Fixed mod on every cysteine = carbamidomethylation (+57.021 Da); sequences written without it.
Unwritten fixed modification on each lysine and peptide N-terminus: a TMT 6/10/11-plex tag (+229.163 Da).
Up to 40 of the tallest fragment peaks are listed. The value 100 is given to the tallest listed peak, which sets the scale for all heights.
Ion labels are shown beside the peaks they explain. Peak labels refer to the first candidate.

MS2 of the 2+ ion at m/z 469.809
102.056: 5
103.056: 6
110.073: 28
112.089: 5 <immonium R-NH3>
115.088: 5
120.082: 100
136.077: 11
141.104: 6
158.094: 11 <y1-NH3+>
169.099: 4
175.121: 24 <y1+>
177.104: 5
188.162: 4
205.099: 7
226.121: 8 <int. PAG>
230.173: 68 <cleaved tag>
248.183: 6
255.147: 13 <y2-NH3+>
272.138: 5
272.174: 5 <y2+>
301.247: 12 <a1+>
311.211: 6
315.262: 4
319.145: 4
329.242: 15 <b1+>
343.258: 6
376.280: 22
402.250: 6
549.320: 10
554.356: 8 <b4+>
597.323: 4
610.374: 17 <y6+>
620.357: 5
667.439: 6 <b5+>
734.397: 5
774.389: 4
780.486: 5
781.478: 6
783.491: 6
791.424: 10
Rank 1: VPAGLPR [95%]
Mods: only the fixed ones; Chemical formula: C40[13C]4H76N11[15N]O10; Theoretical neutral mass: 937.5912 Da; Matched intensity: 40%; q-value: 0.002; Source protein: Podocan (Podn, Q7TQ62); Residues: 304-310; Observed mass: 937.603 Da

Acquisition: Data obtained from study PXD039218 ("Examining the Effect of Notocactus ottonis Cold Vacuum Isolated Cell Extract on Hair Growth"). Conditions of this sample: organism: Mus musculus; material: skin; treatment: vehicle (propylene glycol, ethanol, water); time: 1 week; fraction: 4. Proteins were subjected to digestion with trypsin. Instrument and fragmentation method: Q Exactive, HCD.